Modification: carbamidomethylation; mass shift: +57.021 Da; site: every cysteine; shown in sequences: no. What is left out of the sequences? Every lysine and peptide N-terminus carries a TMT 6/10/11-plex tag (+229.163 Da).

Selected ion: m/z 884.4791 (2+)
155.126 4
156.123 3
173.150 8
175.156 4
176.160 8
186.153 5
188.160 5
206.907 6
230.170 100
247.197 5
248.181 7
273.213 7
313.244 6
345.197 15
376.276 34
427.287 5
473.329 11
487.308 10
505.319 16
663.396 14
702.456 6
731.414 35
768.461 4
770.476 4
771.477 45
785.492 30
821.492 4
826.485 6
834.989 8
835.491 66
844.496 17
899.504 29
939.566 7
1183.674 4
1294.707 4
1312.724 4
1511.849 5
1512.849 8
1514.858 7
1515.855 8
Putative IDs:
* DKS(ph)PAPEEK: confident, 99%
PTMs: phosphorylation on S3
Elemental formula: C66[13C]12H130N14[15N]3O26P
Calculated monoisotopic mass: 1766.9424 Da
Intensity explained: 67%
Source protein: Serine/threonine-protein kinase MRCK gamma (CDC42BPG, Q6DT37)
Protein positions: 1460-1468
Taxon: Homo sapiens
Order taken from the database: P4-A5, P6-E7
Ions assigned:
230.170 → cleaved tag
835.491 → precursor-H3PO4^2+
771.477 → b3-H3PO4
731.414 → y4
376.276 → y1
899.504 → y6
505.319 → y2
345.197 → b1
663.396 → y8-H3PO4^2+
487.308 → y2-H2O
939.566 → b5-H3PO4
702.456 → b2
1294.707 → b8-H3PO4

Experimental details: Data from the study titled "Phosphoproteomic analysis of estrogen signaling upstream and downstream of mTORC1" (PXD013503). The sample comes from Homo sapiens. Experimental condition: strain: MCF-7; material: cells; mixed conditions: estrogen; estrogen plus rapamycin. Measured on Q Exactive.